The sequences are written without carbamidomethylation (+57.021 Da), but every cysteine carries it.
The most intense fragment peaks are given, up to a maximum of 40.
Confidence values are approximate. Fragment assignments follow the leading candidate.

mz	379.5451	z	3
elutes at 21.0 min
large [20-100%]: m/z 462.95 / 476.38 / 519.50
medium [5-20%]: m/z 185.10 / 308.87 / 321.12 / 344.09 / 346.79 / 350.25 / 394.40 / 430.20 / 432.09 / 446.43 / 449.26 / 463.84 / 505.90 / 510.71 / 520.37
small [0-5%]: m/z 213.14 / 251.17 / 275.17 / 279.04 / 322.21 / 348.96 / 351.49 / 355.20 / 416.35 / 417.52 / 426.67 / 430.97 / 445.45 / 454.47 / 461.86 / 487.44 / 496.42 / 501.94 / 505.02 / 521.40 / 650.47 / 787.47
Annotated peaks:
462.95  y7 2+
519.50  y8 2+
185.10  a2
394.40  y6 2+
350.25  b3
787.47  y6
213.14  b2
275.17  y2
650.47  y5
Peptide call: VLHHEFVQK - secure
Formula: C53H81N15O13 | Error: -0.3 ppm | Bond coverage: 5 of 8 | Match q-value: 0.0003 | Neutral mass: 1135.613 Da | Order taken from the database: E5-V7, Q8-K9

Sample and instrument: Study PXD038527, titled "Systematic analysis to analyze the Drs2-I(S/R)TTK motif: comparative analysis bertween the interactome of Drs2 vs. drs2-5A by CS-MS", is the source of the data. The analysed material came from Saccharomyces cerevisiae. The study examines which proteins bind the ISTTK motif in the N-terminal tail of the yeast flippase Drs2. GFP pull-downs after in vivo DSSO crosslinking compare the interactome of Drs2-GFP with that of the drs2-5A-GFP mutant (ISTTK replaced by AAAAA). The sample: material: cells; treatment: DSSO crosslinking 2.5 mM; extract: GFP-Trap pull-down. The enzyme used for digestion was trypsin. Instrument: LTQ Orbitrap Velos; fragmentation: CID. Fragment m/z values are accurate only to about 0.5.